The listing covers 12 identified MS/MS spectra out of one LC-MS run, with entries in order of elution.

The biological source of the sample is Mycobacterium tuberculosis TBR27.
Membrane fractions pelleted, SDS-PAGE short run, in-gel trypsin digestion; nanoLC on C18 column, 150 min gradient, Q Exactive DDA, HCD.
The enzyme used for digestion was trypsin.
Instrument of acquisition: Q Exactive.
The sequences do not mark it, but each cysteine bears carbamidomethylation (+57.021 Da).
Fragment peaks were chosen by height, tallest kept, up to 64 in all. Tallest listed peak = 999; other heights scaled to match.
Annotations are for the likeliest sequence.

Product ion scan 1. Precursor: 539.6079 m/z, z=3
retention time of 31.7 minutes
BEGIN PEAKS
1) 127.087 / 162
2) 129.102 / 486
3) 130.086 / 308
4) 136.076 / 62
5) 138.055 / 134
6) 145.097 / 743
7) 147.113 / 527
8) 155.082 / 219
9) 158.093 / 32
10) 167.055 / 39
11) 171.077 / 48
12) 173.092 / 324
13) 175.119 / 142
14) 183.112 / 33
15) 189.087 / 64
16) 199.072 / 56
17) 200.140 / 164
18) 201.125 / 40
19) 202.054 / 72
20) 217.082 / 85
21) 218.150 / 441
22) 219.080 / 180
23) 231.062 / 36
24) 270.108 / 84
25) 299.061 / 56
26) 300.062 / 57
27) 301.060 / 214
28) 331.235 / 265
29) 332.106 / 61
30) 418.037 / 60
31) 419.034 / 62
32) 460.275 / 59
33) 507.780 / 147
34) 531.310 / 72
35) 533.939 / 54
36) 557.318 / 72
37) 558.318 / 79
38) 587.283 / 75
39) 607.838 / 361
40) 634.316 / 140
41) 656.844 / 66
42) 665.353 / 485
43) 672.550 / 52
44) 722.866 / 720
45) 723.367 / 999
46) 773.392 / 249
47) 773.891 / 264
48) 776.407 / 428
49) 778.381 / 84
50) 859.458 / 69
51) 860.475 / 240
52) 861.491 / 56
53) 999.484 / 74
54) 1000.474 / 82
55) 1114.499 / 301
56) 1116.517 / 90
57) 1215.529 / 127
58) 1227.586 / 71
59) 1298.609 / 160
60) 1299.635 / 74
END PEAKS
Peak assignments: 129.10 [y1-H2O], 130.09 [y1-NH3], 145.10 [a2], 147.11 [y1], 155.08 [b2-H2O], 173.09 [b2], 189.09 [internal TD-CO], 199.07 [internal TD-H2O], 200.14 [y2-H2O], 201.13 [y2-NH3], 217.08 [internal TD], 218.15 [y2], 231.06 [internal DD], 270.11 [b3-H2O], 331.24 [y3], 332.11 [internal TDD], 460.28 [y4], 507.78 [y9^2], 531.31 [y5], 533.94 [precursor-NH3^3], 557.32 [y10^2], 607.84 [y11^2], 656.84 [y12-NH3^2], 665.35 [y12^2], 722.87 [y13^2], 723.37 [y13^2+i], 773.39 [y14^2], 773.89 [y14^2+i]
Proposed sequence: ATDDTVRPTEAELAK
Confidence: confident, 99%

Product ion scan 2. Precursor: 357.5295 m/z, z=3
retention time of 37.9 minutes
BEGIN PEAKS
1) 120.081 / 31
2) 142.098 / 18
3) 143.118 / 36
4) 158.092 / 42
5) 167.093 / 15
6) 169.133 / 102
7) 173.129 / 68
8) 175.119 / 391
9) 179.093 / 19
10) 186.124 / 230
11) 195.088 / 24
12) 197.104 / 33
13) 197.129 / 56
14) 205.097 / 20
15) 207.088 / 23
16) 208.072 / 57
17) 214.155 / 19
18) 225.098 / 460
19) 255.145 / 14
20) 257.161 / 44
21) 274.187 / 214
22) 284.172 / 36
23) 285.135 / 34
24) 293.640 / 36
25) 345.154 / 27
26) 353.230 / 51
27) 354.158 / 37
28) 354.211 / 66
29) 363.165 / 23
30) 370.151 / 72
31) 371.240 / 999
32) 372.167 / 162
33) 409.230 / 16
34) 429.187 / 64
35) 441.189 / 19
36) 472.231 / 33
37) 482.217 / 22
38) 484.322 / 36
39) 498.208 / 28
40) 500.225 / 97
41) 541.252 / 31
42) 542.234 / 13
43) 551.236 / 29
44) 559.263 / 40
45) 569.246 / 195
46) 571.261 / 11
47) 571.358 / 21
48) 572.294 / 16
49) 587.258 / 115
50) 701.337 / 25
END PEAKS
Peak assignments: 120.08 [imm. F], 158.09 [y1-NH3], 169.13 [internal PV-CO], 175.12 [y1], 186.12 [y3^2], 197.10 [a2], 197.13 [internal PV], 205.10 [internal FG], 207.09 [b2-H2O], 225.10 [b2], 257.16 [y2-NH3], 274.19 [y2], 285.14 [internal HF], 353.23 [y3-H2O], 354.16 [b3-H2O], 354.21 [y3-NH3], 363.17 [internal FGAS], 371.24 [y3], 372.17 [b3], 429.19 [b4], 472.23 [a5], 482.22 [b5-H2O], 484.32 [y4], 500.23 [b5], 559.26 [a6], 569.25 [b6-H2O], 571.36 [y5], 587.26 [b6]
Proposed sequence: SHFGASLPVR
Confidence: confident, 99%

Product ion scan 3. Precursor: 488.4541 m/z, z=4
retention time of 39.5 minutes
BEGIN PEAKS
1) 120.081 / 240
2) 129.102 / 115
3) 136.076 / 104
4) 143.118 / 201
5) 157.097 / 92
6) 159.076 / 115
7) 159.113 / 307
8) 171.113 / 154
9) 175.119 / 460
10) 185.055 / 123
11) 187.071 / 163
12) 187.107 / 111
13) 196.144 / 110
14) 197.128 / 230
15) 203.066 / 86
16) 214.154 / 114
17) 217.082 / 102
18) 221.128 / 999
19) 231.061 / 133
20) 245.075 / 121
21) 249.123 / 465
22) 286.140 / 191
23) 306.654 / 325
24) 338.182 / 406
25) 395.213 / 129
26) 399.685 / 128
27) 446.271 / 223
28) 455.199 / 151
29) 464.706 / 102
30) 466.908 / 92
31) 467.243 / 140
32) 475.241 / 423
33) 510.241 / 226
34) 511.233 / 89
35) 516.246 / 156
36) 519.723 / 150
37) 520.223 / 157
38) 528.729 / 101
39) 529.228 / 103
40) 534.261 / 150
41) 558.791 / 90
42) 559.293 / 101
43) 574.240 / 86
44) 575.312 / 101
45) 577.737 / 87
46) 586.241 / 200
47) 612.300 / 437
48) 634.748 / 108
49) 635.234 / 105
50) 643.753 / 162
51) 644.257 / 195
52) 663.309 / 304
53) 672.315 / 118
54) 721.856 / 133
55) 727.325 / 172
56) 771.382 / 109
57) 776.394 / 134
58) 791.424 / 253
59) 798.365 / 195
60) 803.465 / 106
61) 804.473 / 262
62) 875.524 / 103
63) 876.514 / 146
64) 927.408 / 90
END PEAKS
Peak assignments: 120.08 [imm. F], 129.10 [internal VG-CO], 136.08 [imm. Y], 157.10 [internal VG], 159.08 [internal GE-CO], 175.12 [y1], 187.07 [internal GE], 203.07 [internal DD-CO], 217.08 [internal DE-CO], 221.13 [a2], 231.06 [internal DD], 245.08 [internal DE], 249.12 [b2], 286.14 [internal VGE], 306.65 [y4^2], 338.18 [y2], 399.69 [y6^2], 455.20 [y7-H2O^2], 475.24 [y3], 516.25 [b5-H2O], 519.72 [y8-H2O^2], 520.22 [y8-H2O^2+i], 528.73 [y8^2], 529.23 [y8^2+i], 534.26 [b5], 586.24 [y9^2], 612.30 [y4], 634.75 [y10-H2O^2], 643.75 [y10^2], 644.26 [y10^2+i], 727.33 [y5], 798.37 [y6], 927.41 [y7]
Proposed sequence: TFVGEMDDEEADHHYR
Confidence: confident, 99%

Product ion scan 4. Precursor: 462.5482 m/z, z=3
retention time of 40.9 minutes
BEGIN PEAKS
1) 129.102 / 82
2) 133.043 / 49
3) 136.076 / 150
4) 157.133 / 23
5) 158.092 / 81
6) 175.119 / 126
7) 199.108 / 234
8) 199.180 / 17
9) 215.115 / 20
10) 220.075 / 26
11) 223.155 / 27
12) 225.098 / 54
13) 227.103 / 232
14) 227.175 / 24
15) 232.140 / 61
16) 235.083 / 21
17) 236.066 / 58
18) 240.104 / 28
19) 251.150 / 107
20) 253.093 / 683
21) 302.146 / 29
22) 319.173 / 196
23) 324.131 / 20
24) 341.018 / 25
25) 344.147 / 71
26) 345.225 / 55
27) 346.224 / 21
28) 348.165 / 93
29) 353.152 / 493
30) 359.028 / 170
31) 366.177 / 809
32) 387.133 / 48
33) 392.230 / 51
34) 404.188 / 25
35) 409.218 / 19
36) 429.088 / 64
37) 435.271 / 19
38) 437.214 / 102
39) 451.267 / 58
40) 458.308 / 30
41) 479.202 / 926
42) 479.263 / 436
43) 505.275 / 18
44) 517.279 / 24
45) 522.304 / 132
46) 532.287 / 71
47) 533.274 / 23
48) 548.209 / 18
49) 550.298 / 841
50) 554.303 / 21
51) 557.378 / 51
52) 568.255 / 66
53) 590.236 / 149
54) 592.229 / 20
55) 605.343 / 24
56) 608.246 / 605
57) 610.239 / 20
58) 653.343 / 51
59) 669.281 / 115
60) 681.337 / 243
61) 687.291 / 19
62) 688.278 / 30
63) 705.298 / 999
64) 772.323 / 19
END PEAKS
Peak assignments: 133.04 [imm. C(cam)], 158.09 [y1-NH3], 175.12 [y1], 199.11 [internal PE-CO], 199.18 [internal LL-CO], 215.12 [y2-NH3], 223.16 [internal HL-CO], 225.10 [a2], 227.10 [internal PE], 227.18 [internal LL], 232.14 [y2], 235.08 [b2-H2O], 240.10 [y4^2], 251.15 [internal HL], 253.09 [b2], 302.15 [y3-NH3], 319.17 [y3], 344.15 [y6-H2O^2], 348.17 [b3-H2O], 353.15 [y6^2], 366.18 [b3], 387.13 [internal PEC], 435.27 [internal HLLA], 451.27 [a4], 479.20 [y4], 479.26 [b4], 522.30 [a5], 532.29 [b5-H2O], 550.30 [b5], 590.24 [y5-H2O], 608.25 [y5], 653.34 [a6], 681.34 [b6], 687.29 [y6-H2O], 688.28 [y6-NH3], 705.30 [y6]
Proposed sequence: DHLLAMPECSGR
Confidence: confident, 99%

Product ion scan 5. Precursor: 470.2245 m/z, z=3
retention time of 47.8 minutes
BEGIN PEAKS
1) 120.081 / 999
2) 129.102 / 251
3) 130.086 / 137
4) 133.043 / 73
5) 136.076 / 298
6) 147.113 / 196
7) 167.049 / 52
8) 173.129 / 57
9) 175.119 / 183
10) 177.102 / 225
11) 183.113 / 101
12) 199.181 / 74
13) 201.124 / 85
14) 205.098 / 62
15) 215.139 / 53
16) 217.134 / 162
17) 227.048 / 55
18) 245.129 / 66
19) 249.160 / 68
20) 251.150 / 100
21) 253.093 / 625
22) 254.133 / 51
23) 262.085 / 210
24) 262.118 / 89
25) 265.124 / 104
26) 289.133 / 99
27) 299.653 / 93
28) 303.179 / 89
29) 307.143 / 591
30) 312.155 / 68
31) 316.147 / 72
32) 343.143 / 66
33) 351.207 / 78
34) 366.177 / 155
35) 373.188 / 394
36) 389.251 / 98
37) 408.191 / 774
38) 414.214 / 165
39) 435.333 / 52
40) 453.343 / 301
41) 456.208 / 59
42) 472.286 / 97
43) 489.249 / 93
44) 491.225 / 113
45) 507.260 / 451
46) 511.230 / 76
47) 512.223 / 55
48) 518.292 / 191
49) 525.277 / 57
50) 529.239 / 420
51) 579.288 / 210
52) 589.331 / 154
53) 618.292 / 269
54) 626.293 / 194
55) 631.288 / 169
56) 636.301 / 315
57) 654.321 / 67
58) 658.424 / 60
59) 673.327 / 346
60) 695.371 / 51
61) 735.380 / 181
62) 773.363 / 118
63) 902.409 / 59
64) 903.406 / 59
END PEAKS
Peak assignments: 120.08 [imm. F], 129.10 [y1-H2O], 130.09 [y1-NH3], 133.04 [imm. C(cam)], 136.08 [imm. Y], 147.11 [y1], 173.13 [internal VT-CO], 183.11 [internal VT-H2O], 201.12 [internal VT], 245.13 [y4-H2O^2], 249.16 [a2], 251.15 [internal LH], 253.09 [internal HD], 254.13 [y4^2], 262.09 [internal TC], 265.12 [b4^2], 289.13 [y2-H2O], 307.14 [y2], 366.18 [internal LHD], 408.19 [y3], 414.21 [b3], 489.25 [y4-H2O], 507.26 [y4], 511.23 [b4-H2O], 529.24 [b4], 618.29 [y5-H2O], 626.29 [b5], 636.30 [y5], 773.36 [b6], 902.41 [b7], 903.41 [b7+i]
Proposed sequence: YLHDPFEVTCK
Confidence: confident, 99%

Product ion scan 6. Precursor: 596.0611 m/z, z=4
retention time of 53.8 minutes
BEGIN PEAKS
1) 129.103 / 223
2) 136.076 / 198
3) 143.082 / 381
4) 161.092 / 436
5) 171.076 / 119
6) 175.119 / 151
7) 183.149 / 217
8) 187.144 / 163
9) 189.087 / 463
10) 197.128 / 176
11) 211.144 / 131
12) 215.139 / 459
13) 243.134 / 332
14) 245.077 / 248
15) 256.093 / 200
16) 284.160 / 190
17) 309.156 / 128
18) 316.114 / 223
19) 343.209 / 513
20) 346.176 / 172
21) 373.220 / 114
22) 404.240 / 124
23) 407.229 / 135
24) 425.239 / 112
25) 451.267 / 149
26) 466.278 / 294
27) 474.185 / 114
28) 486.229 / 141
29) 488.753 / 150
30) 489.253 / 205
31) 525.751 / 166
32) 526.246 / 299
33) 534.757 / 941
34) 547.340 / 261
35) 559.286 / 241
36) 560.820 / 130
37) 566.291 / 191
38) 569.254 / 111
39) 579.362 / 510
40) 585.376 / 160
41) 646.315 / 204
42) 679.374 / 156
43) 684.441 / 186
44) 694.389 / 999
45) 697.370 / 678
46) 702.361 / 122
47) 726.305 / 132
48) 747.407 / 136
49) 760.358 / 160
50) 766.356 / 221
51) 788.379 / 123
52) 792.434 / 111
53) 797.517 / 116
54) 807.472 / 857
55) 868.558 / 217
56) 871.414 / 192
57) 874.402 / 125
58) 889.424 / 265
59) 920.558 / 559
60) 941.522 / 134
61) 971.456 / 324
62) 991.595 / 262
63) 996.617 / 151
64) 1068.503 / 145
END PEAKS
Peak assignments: 129.10 [y1-H2O], 136.08 [imm. Y], 161.09 [a2], 171.08 [b2-H2O], 187.14 [internal TL-CO], 189.09 [b2], 197.13 [internal TL-H2O], 215.14 [internal TL], 243.13 [internal LE], 245.08 [internal DE], 284.16 [b3-H2O], 316.11 [internal DEA], 404.24 [y6^2], 466.28 [y3], 560.82 [y9^2], 579.36 [y4], 694.39 [y5], 697.37 [y12^2], 788.38 [b7], 807.47 [y6], 871.41 [b8-H2O], 889.42 [b8], 920.56 [y7], 991.60 [y8]
Proposed sequence: STLEKDNTVGTDEALLDIYRK
Confidence: confident, 99%

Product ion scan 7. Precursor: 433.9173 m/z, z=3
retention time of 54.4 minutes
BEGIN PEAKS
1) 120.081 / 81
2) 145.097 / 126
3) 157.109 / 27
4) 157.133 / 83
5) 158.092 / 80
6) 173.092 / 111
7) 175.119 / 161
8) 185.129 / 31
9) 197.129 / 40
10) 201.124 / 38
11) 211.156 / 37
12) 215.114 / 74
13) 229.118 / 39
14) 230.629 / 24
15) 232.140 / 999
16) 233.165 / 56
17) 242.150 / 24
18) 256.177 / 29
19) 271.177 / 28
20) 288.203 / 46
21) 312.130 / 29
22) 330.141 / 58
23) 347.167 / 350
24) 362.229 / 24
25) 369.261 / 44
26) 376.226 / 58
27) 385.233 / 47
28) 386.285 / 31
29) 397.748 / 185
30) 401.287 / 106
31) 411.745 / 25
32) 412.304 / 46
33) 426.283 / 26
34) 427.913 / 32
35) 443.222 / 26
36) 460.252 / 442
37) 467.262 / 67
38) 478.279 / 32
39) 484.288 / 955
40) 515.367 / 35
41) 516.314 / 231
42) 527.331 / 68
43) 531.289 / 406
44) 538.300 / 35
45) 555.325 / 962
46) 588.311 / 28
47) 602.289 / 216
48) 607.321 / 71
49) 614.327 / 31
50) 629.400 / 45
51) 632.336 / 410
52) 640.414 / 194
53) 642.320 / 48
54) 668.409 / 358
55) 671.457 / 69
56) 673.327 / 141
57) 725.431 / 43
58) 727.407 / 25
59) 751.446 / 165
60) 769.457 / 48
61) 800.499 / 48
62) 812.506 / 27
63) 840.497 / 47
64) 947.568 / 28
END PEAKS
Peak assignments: 120.08 [b2-NH3^2], 145.10 [internal TA-CO], 157.11 [y1-H2O], 157.13 [internal AL-CO], 158.09 [y1-NH3], 173.09 [internal TA], 175.12 [y1], 185.13 [internal AL], 201.12 [internal LD-CO], 215.11 [y2-NH3], 229.12 [internal LD], 230.63 [y4^2], 232.14 [y2], 256.18 [b2], 330.14 [y3-NH3], 347.17 [y3], 369.26 [b3], 376.23 [b7-H2O^2], 385.23 [b7^2], 411.75 [b8-H2O^2], 427.91 [precursor-H2O^3], 443.22 [y4-NH3], 460.25 [y4], 467.26 [b4-NH3], 484.29 [b4], 527.33 [a5], 531.29 [y5], 538.30 [b5-NH3], 555.33 [b5], 614.33 [y6-H2O], 632.34 [y6], 640.41 [a6], 668.41 [b6], 727.41 [y7-H2O], 751.45 [b7-H2O], 769.46 [b7], 812.51 [a8], 840.50 [b8]
Proposed sequence: RVLDALTALDGR
Confidence: confident, 99%
Probably mixed in: GRSVSDALDILR/3 at m/z 434.58, with 288.20 [y2], 401.29 [y3], 516.31 [y4], 602.29 [b6], 629.40 [y5], 673.33 [b7]

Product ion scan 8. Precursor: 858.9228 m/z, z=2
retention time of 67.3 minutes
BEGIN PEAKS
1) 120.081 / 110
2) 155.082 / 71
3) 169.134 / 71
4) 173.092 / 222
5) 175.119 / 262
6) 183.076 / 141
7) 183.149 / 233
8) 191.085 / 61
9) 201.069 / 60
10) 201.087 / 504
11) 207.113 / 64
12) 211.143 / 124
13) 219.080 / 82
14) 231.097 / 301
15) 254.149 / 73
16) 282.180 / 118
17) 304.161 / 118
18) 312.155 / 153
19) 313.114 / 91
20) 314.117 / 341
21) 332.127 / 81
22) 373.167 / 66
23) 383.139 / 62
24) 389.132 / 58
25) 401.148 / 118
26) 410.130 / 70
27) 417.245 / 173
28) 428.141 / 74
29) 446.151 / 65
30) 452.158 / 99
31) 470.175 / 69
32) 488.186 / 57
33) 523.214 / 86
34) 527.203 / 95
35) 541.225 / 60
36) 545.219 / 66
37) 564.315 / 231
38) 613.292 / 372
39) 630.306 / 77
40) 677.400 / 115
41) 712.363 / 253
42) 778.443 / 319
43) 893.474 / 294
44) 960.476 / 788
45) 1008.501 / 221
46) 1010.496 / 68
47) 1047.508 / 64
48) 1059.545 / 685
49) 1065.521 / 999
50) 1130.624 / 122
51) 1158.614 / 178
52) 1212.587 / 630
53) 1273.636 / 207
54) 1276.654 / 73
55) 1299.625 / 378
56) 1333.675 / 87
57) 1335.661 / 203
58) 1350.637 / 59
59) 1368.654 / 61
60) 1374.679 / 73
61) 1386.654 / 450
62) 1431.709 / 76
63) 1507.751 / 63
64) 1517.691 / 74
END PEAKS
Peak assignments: 120.08 [imm. F], 175.12 [y1], 373.17 [internal GTDV], 389.13 [internal DGTD], 541.23 [b6-H2O], 613.29 [y5], 712.36 [y6], 960.48 [y8], 1059.55 [y9], 1158.61 [y10], 1273.64 [y11], 1374.68 [y12], 1431.71 [y13]
Proposed sequence: IGDGTDVVTFVSSYTR
Confidence: confident, 99%
Probably mixed in: EAMSSFGDDTLFLER/2 at m/z 859.39, with 201.09 [b2], 304.16 [y2], 332.13 [b3], 417.25 [y3], 564.32 [y4], 677.40 [y5], 778.44 [y6], 893.47 [y7], 1008.50 [y8], 1065.52 [y9], 1212.59 [y10], 1299.63 [y11], 1386.65 [y12], 1517.69 [y13]

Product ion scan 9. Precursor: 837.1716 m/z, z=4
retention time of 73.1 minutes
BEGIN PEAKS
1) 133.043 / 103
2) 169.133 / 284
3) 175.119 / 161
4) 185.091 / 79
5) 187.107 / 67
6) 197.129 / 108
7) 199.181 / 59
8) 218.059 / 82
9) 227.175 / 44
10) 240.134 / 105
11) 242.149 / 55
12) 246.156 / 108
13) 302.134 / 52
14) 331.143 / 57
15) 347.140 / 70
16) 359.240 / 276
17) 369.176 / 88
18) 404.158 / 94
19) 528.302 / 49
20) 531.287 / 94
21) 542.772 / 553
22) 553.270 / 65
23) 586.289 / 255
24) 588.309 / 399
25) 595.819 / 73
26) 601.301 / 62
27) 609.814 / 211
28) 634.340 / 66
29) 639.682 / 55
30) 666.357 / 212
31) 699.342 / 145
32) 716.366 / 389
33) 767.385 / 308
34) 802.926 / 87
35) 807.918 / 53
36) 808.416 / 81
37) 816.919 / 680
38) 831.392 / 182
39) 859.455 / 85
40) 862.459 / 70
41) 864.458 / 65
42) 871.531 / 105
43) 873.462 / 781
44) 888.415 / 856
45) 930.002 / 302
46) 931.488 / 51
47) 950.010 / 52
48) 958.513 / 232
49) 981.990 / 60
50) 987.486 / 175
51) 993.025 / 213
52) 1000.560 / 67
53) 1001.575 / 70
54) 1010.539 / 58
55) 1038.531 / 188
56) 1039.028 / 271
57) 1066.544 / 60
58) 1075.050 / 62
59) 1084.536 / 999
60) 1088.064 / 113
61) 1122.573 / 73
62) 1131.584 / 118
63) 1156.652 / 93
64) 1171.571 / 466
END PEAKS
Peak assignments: 133.04 [imm. C(cam)], 169.13 [internal PV-CO], 175.12 [y1], 185.09 [internal SP], 187.11 [internal VS], 197.13 [internal PV], 199.18 [internal LI-CO], 218.06 [internal GC], 227.18 [internal LI], 246.16 [y2], 302.13 [internal SDV], 331.14 [internal LGC], 347.14 [internal CVS], 359.24 [y3], 369.18 [internal PVGD], 404.16 [internal GCVS], 531.29 [y5], 542.77 [y11^2], 553.27 [b9^2], 586.29 [y12^2], 588.31 [y6], 601.30 [b10-NH3^2], 609.81 [b10^2], 634.34 [b5], 666.36 [b11^2], 699.34 [y7-NH3], 716.37 [y7], 767.39 [b13^2], 807.92 [b14-H2O^2], 808.42 [b14-H2O^2+i], 816.92 [b14^2], 831.39 [y8], 862.46 [b7], 864.46 [b15-H2O^2], 873.46 [b15^2], 888.42 [y9], 930.00 [b16^2], 958.51 [b17^2], 987.49 [y10], 1038.53 [b18^2], 1039.03 [b18^2+i], 1084.54 [y11], 1088.06 [b19^2], 1122.57 [b20-H2O^2], 1131.58 [b20^2], 1171.57 [y12]
Proposed sequence: KRHPDLDENLISDVILGCVSPVGDQGGDIAR
Confidence: probable, 90%

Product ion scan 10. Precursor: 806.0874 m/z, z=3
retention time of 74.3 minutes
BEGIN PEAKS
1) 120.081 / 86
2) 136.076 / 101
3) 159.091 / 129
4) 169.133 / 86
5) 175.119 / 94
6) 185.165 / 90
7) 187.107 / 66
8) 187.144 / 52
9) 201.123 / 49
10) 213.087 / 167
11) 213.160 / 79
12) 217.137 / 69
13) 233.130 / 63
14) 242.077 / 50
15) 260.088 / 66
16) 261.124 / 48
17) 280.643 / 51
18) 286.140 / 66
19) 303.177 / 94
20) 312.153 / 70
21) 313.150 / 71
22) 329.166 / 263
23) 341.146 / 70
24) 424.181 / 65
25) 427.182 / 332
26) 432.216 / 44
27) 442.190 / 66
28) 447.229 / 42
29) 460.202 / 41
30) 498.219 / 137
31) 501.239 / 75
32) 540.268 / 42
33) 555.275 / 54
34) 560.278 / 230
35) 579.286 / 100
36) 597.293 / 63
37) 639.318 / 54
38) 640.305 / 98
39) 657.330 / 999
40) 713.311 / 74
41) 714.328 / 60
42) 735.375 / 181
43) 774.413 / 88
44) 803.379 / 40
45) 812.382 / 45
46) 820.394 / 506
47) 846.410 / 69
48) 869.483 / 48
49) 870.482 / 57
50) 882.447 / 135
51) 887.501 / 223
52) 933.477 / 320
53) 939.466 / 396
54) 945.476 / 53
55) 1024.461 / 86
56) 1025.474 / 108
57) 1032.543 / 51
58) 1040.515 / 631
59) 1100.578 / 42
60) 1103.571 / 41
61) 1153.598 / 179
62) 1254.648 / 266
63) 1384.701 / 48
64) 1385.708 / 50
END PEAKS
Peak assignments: 120.08 [imm. F], 136.08 [imm. Y], 175.12 [y1], 185.17 [a2], 187.11 [internal VS], 213.09 [internal PD], 213.16 [b2], 233.13 [internal YP-CO], 261.12 [internal YP], 280.64 [y6^2], 286.14 [internal VDA], 312.15 [internal PDV], 329.17 [y7^2], 427.18 [internal PDVD], 498.22 [internal PDVDA], 560.28 [y6], 597.29 [internal PDVDAV], 639.32 [y7-H2O], 640.31 [y7-NH3], 657.33 [y7], 774.41 [b7], 820.39 [y8], 869.48 [b8-H2O], 887.50 [b8], 933.48 [y9], 1032.54 [y10], 1384.70 [b13], 1385.71 [b13+i]
Proposed sequence: LVSAFQQLPDVDAVIYPPSGGSR
Confidence: probable, 90%
Probably mixed in: GDSVTITGFGVFEQR/2 at m/z 806.90, with 260.09 [b3], 303.18 [y2], 432.22 [y3], 460.20 [b5], 579.29 [y4], 735.38 [y6], 882.45 [y7], 939.47 [y8], 1040.52 [y9], 1153.60 [y10], 1254.65 [y11]

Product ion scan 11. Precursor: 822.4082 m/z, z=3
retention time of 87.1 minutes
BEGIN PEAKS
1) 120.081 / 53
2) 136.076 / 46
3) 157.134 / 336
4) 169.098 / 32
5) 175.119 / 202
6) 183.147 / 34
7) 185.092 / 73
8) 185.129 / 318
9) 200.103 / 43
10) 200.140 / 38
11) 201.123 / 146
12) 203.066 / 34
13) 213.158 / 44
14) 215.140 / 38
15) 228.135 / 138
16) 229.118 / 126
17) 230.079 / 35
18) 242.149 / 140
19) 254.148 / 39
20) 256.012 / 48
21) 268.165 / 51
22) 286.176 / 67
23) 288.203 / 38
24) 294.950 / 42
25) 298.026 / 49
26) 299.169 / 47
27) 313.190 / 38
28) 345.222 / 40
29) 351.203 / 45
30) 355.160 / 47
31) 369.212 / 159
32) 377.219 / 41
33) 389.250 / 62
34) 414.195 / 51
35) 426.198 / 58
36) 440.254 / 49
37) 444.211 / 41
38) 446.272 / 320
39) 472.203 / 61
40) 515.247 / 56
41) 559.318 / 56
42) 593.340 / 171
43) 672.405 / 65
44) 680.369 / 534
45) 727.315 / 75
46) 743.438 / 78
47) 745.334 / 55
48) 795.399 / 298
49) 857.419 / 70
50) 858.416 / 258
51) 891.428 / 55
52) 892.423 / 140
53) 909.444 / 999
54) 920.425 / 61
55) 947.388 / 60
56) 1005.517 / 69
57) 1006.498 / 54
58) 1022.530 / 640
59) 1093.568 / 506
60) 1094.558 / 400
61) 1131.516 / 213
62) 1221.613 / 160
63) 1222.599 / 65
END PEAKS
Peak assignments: 120.08 [imm. F], 157.13 [a2], 175.12 [y1], 185.13 [b2], 200.10 [internal QA], 200.14 [internal IN-CO], 201.12 [internal DL-CO], 203.07 [internal SD], 215.14 [internal LT], 228.14 [internal IN], 229.12 [internal DL], 230.08 [internal ND], 242.15 [internal LQ], 268.17 [b3-H2O], 286.18 [b3], 288.20 [y2], 299.17 [internal AIN], 313.19 [internal LQA], 369.21 [b4-H2O], 389.25 [y3], 414.20 [internal AIND], 440.25 [b5-H2O], 444.21 [internal SDLQ], 446.27 [y4], 593.34 [y5], 680.37 [y6], 745.33 [b8], 795.40 [y7], 858.42 [b9], 891.43 [y8-H2O], 892.42 [y8-NH3], 909.44 [y8], 1022.53 [y9], 1093.57 [y10], 1094.56 [y10+i], 1131.52 [b12], 1221.61 [y11], 1222.60 [y11+i]
Proposed sequence: ALTTAGDDLASDLQAINDSFGTLR
Confidence: confident, 99%

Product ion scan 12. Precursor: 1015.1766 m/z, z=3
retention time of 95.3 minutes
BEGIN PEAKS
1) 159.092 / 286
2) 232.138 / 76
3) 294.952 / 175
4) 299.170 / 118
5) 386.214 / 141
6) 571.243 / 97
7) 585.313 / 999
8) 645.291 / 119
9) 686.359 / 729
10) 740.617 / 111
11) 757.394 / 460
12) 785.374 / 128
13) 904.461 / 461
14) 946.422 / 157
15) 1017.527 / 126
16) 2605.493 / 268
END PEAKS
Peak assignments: 232.14 [y2], 299.17 [b3], 386.21 [b4], 571.24 [b6-NH3], 585.31 [y5], 686.36 [y6], 757.39 [y7], 785.37 [b8-NH3], 904.46 [y8], 1017.53 [y9]
Proposed sequence: ANLSDSITPDELTLQVAEELFATPQQGR
Confidence: probable, 90%